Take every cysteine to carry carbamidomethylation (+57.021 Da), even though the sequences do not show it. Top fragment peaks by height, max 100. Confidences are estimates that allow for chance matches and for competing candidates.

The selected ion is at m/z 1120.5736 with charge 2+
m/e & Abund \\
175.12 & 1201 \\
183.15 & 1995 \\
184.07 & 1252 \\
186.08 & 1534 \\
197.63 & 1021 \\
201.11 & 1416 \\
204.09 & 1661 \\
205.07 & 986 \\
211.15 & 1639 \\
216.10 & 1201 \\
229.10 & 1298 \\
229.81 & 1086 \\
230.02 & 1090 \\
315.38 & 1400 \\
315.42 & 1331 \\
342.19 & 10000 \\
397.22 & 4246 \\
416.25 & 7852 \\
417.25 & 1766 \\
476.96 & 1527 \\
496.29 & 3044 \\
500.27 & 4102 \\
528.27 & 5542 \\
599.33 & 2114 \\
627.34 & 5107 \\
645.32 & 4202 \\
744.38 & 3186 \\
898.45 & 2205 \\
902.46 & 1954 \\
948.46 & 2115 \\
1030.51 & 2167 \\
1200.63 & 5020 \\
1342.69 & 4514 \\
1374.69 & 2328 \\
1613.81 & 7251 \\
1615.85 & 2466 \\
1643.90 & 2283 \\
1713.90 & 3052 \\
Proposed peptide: MPIWVGDVAAGIQSAVNDPTAK
Confidence: confident
PTMs: none
Theoretical neutral mass: 2239.1307 Da
Precursor error: +0.9 ppm
Intensity explained: 72%
Cleavages seen: 11 of 21
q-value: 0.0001
Neutral mass: 2239.133 Da
Residues the ladder does not order: M1-P2, G6-V8, G11-I12, S14-A15, N17-D18, P19-K22
Fragment annotation: 416.25 is y(4), 645.32 is y(6) +ND, 744.38 is y(7) +V, 902.46 is y(9) +SA, 1030.51 is y(10) +Q, 1200.63 is y(12) +GI, 1342.69 is y(14) +AA, 1613.81 is y(17) +GDV, 229.10 is b(2) +MP, 342.19 is b(3) +I, 528.27 is b(4) +W, 627.34 is b(5) +V, 898.45 is b(8) +GDV, 201.11 is a(2), 500.27 is a(4), 183.15 is internal PI-CO, 211.15 is internal PI, 216.10 is internal QS, 397.22 is internal PIW, 496.29 is internal PIWV

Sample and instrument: Digestion of the proteins employed trypsin. The fragments were produced by HCD.